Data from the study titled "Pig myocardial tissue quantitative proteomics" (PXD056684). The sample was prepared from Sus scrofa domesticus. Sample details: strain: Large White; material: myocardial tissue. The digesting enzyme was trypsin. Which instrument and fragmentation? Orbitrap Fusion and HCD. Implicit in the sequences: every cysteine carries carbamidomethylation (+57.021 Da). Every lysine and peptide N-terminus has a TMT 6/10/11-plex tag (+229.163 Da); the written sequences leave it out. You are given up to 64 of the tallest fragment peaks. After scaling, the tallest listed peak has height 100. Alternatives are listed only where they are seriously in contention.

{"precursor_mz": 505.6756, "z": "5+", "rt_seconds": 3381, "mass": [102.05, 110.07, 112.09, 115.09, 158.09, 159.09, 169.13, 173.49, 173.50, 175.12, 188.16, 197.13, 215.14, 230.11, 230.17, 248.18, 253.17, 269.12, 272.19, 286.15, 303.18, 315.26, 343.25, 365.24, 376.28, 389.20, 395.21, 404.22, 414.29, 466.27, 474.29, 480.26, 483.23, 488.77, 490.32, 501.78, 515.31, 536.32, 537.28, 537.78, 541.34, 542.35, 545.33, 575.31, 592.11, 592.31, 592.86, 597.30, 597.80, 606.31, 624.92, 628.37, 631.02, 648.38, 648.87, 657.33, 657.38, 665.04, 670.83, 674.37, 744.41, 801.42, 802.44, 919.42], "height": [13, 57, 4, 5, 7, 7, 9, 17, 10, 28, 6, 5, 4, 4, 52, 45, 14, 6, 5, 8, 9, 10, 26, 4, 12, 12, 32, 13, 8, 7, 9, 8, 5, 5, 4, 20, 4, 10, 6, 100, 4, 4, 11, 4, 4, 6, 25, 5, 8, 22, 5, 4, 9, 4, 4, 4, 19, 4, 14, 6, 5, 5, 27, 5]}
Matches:
* IMAEREDHELLRPVTTTQR [99%]
PTMs: only the fixed ones; Calculated monoisotopic mass: 2523.3430 Da; Cleavages seen: 13 of 18; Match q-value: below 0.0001; Observed mass: 2523.342 Da; Residues whose order the peaks leave open: R5-E6, L11-R12, P13-T16
Interpreted peaks: b(7) 2+ 537.78; imm. H 110.07; cleaved tag 230.17; y(1) 175.12; y(7) 802.44; b(1) 343.25; y(10) 2+ 592.86; y(11) 2+ 657.38; b(9) 2+ 670.83; imm. E 102.05; y(3) 404.22; b(3) 545.33; y(9) 2+ 536.32; a(1) 315.26; y(2) 303.18; int. PV-CO 169.13; b(2) 474.29; b(6) 2+ 480.26; y(2)-NH3 286.15; y(1)-NH3 158.09; b(4) 674.37; int. PV 197.13; b(8)-H2O 2+ 597.30; imm. R-NH3 112.09; y(11)-H2O 2+ isotope 648.87; int. TQ 230.11; y(11)-H2O 2+ 648.38